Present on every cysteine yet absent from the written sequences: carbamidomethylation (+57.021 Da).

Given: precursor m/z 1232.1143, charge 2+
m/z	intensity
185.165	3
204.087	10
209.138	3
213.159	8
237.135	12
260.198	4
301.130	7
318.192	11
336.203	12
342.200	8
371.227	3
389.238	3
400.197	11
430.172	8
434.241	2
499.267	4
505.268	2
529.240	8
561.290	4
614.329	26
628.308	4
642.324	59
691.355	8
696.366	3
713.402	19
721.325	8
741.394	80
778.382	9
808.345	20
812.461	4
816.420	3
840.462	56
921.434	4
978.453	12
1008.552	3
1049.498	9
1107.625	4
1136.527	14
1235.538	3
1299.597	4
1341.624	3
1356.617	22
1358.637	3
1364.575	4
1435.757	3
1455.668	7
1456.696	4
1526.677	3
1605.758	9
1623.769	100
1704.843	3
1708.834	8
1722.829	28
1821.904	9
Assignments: y2 +LK at 260.198, y3 +E at 389.238, y5 +GD at 561.290, y6 +C at 721.325, y7 +S at 808.345, y8 +L at 921.434, y9 +G at 978.453, y10 +A at 1049.498, y11 +S at 1136.527, y12 +Y at 1299.597, y13 +G at 1356.617, y14 +V at 1455.668, y16 +PA at 1623.769, y17 +V at 1722.829, y18 +V at 1821.904, b2 +VL at 213.159, b3 +E at 342.200, b4 +Y at 505.268, b5 +H at 642.324, b6 +V at 741.394, b7 +V at 840.462, b9 +PA at 1008.552, b10 +V at 1107.625, y3-H2O at 371.227, y16-H2O at 1605.758, y17-H2O at 1704.843, a2 at 185.165, a5 at 614.329, a6 at 713.402, internal HV-CO at 209.138, internal HV at 237.135, internal YH at 301.130, internal HVV at 336.203, internal YHV at 400.197, internal EYH at 430.172, internal YHVV at 499.267, internal EYHV at 529.240
ID: VLEYHVVPAVGYSAGLSCGDELK - very strong
Elemental formula: C110H171N27O35S | Monoisotopic mass: 2462.2152 Da | Precursor error: -0.5 ppm | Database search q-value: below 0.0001 | From protein: FAS1 domain-containing protein (DPMN_120420, A0A9D4GN94) | Protein's organism: Dreissena polymorpha | Precursor neutral mass: 2462.214 Da

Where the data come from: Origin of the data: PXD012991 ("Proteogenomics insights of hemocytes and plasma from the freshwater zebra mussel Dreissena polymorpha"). Sampled organism(s): Dreissena polymorpha. Enzymatic digestion was performed using trypsin. Mass spectrometer: Q Exactive.